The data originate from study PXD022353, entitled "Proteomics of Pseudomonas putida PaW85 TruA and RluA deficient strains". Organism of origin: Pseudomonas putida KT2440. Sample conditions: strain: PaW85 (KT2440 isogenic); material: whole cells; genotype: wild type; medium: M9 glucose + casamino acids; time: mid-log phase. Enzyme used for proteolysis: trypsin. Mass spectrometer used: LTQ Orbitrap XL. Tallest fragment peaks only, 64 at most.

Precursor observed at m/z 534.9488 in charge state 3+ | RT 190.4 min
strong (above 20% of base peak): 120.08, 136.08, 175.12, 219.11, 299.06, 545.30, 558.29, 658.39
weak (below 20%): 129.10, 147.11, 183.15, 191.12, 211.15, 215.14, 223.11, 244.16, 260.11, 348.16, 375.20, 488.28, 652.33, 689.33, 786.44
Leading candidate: FAEPIMQQLGLAER
Confidence in the match: confident
Molecular formula: C71H115N19O21S
Share of listed intensity explained: 79%
Bond coverage: 10 of 13
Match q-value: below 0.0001
Protein: N-acetylmuramic acid 6-phosphate phosphatase (mupP, Q88M11)
Location: 116-129
Protein's organism: Pseudomonas putida
Residues whose order the peaks leave open: F1-A2, P4-I5, A12-E13
Fragment assignments: y1 at 175.12, y3 at 375.20, y4 at 488.28, y5 at 545.30, y6 at 658.39, y7 at 786.44, b2 at 219.11, b3 at 348.16, b5 at 558.29, b6 at 689.33, a2 at 191.12, int PI-CO at 183.15, int PI at 211.15, int MQ at 260.11, immonium F at 120.08